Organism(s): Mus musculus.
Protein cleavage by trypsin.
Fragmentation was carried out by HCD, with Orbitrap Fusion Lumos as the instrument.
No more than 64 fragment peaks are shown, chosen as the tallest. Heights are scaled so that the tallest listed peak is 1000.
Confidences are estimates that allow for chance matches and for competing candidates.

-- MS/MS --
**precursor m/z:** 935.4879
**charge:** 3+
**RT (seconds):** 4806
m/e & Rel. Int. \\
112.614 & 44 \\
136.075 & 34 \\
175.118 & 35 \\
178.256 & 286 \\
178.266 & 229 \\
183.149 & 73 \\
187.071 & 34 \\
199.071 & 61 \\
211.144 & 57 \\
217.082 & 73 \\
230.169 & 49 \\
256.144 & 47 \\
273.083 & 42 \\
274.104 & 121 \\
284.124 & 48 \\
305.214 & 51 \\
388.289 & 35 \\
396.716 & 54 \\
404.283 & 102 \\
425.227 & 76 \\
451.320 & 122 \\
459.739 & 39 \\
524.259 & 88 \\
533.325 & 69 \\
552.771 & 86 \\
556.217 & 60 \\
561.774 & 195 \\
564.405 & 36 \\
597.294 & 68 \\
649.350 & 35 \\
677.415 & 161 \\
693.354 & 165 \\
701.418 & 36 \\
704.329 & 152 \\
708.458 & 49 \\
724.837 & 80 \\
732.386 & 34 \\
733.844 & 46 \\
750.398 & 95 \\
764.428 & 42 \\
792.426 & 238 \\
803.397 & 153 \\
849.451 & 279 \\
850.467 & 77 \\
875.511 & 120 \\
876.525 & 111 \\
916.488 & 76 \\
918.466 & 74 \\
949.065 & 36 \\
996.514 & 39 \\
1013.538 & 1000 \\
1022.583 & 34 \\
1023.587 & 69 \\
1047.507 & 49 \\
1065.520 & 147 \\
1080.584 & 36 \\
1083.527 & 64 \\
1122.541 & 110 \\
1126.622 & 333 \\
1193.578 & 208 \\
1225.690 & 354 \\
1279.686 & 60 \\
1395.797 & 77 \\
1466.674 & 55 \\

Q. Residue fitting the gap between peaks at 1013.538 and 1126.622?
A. The difference is 113.084, which corresponds to leucine or isoleucine (L/I), residue mass 113.084.

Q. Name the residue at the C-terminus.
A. Arginine, R.

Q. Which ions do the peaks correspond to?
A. y1 = 175.12; int LP-CO = 183.15; int EG = 187.07; int SE-H2O = 199.07; int LP = 211.14; int SE = 217.08; int GSE = 274.10; tag ion = 305.21; b1 = 404.28; b2 = 533.33; b3 = 693.35; y7 = 704.33; a4 = 764.43; b4 = 792.43; y8 = 803.40; b5 = 849.45; y9 = 916.49; b6-H2O = 918.47; y10-NH3 = 996.51; y10 = 1013.54; b7-H2O = 1047.51; b7 = 1065.52; b8 = 1122.54; y11 = 1126.62; b9 = 1193.58; y12 = 1225.69; y14 = 1395.80; b12 = 1466.67

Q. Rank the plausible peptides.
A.
1) (+304.21)-VEC(+57.02)VGSEGASEGIVLPLVSSNSGPR	99%

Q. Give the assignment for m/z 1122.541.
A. The identity of the m/z 1122.541 peak is b8: the first 8 residues (VECVGSEG), charge 1+.

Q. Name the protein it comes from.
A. Intercellular adhesion molecule 5 (Icam5, Q60625), residues 605 to 629.